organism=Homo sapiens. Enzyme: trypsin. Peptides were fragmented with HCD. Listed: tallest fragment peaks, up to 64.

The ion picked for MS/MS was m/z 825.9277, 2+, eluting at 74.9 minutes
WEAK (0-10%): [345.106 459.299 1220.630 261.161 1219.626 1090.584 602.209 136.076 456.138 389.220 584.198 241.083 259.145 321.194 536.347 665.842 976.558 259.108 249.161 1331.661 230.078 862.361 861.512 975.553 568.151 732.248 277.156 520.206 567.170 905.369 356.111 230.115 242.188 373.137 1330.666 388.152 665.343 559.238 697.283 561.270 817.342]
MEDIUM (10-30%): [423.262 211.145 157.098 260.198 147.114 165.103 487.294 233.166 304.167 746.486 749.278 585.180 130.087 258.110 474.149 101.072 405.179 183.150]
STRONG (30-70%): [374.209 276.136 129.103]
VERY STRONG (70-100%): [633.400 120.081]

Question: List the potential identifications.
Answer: [+43.0058]-LFQEDNDIPLYLK
Reliability: almost certain

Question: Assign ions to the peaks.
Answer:
ion	m/z
y1+	147.114
y2+	260.198
y3+	423.262
y4+	536.347
y5+	633.400
y6+	746.486
y7+	861.512
y8+	975.553
y9+	1090.584
y10+	1219.626
b1+	157.098
b2+	304.167
b4+	561.270
b7+	905.369
y1-NH3+	130.087
y2-H2O+	242.188
y11-NH3+	1330.666
y11-H2O++	665.343
a1+	129.103
internal IP-CO	183.150
internal IP	211.145
internal DN	230.078
internal QE-CO	230.115
internal LY-CO	249.161
internal QE	258.110
internal FQ	276.136
internal LY	277.156
internal DND	345.106
internal QED	373.137
internal PLY	374.209
internal FQE	405.179
internal EDND	474.149
internal IPLY	487.294
internal FQED	520.206
imm. Q	101.072
imm. F	120.081
imm. Y	136.076
y8+ 13C	976.558
y10+ 13C	1220.630
y11-NH3+ 13C	1331.661